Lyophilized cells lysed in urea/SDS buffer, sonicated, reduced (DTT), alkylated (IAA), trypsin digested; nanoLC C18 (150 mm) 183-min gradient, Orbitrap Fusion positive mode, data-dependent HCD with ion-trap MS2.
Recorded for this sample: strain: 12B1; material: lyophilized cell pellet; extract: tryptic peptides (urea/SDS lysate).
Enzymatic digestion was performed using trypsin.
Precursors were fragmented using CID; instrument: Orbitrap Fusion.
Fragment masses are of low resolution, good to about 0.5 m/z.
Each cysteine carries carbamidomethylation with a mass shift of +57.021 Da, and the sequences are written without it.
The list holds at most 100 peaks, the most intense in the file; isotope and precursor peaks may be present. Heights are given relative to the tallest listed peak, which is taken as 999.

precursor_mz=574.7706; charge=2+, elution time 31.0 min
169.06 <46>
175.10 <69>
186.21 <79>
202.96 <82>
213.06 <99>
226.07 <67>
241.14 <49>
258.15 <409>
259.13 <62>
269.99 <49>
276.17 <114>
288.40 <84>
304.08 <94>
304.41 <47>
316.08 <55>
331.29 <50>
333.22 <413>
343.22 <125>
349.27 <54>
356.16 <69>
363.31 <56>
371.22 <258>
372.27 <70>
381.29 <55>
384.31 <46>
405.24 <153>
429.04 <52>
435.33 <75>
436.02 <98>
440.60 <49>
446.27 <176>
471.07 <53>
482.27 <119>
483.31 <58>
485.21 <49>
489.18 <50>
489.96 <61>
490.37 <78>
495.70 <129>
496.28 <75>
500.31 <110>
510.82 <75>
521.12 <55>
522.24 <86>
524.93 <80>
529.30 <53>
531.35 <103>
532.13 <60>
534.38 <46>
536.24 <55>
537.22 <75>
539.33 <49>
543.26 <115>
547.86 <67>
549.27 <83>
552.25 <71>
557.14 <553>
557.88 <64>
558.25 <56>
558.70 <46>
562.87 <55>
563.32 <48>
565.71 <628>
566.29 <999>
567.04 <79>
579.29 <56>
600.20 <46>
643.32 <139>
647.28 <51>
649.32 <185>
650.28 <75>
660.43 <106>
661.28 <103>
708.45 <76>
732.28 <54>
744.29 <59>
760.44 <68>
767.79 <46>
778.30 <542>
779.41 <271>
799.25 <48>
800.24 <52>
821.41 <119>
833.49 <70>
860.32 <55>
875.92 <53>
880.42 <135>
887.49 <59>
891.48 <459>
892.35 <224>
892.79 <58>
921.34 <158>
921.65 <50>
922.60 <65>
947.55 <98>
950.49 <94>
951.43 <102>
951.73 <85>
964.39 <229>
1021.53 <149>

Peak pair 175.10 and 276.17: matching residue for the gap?
The gap equals 101.07 and corresponds to threonine (T), which has a residue mass of 101.05.

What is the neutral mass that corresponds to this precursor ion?
Neutral mass: 1147.527 Da; formula: (m/z − 1.00728) × 2.

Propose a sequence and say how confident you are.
{"TGVIEEDETR": "99%"}

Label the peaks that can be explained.
565.71: parent-18^2, 778.30: y6, 891.48: y7, 258.15: b3, 779.41: y6 isotope, 371.22: b4, 892.35: y7 isotope, 649.32: y5, 446.27: y7^2, 405.24: y3, 495.70: y8^2, 343.22: a4, 482.27: b5-18, 276.17: y2, 500.31: b5, 650.28: y5 isotope, 372.27: b4 isotope, 175.10: y1, 744.29: b7

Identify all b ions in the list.
b3, b4, b5 and b7.